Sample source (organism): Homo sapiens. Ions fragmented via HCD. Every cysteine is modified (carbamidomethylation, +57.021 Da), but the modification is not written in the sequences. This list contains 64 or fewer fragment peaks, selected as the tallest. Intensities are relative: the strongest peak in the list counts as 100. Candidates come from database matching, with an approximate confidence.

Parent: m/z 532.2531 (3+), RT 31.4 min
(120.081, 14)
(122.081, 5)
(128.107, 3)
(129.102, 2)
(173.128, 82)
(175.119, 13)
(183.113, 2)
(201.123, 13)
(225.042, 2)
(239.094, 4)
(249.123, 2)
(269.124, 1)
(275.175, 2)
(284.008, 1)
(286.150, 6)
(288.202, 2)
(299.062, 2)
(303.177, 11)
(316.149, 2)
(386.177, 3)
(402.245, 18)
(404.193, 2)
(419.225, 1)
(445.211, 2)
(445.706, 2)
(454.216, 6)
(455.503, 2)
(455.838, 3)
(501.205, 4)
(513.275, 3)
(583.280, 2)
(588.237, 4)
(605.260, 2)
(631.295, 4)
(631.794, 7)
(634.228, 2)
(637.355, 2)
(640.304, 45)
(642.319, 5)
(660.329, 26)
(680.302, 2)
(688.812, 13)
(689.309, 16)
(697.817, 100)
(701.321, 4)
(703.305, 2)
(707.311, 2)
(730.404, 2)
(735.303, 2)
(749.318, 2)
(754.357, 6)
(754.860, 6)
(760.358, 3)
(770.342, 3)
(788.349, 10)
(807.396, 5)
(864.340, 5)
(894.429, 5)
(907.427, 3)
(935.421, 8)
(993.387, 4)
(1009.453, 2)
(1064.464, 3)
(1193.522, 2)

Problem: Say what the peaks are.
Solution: y1 at 175.119; y2 at 303.177; y3 at 402.245; y5 at 660.329; y6 at 807.396; y7 at 894.429; y8 at 1009.453; y9(2+) at 583.280; y10(2+) at 640.304; y11(2+) at 697.817; y12(2+) at 754.357; b2 at 201.123; b3 at 316.149; b6 at 701.321; b7 at 788.349; b8 at 935.421; b9 at 1064.464; y2-NH3 at 286.150; y4-H2O at 513.275; y5-H2O at 642.319; y10-H2O(2+) at 631.295; y10-NH3(2+) at 631.794; y11-H2O(2+) at 688.812; y11-NH3(2+) at 689.309; b2-H2O at 183.113; b7-H2O at 770.342; a2 at 173.128; a7 at 760.358; a8 at 907.427; internal-DNR at 386.177; internal-DNRD at 501.205; imm F at 120.081; y12(2+) M+1 at 754.860

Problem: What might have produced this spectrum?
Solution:
- SLDNRDSFEEVQR, probability 99%

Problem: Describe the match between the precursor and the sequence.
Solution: Using the theoretical m/z of 532.2534, one obtains an error of -0.5 ppm.

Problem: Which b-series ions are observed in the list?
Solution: b2, b3, b6, b7, b8 and b9.

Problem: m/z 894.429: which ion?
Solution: The peak at m/z 894.429 comes from y7, that is, the last 7 residues (SFEEVQR), charge 1+.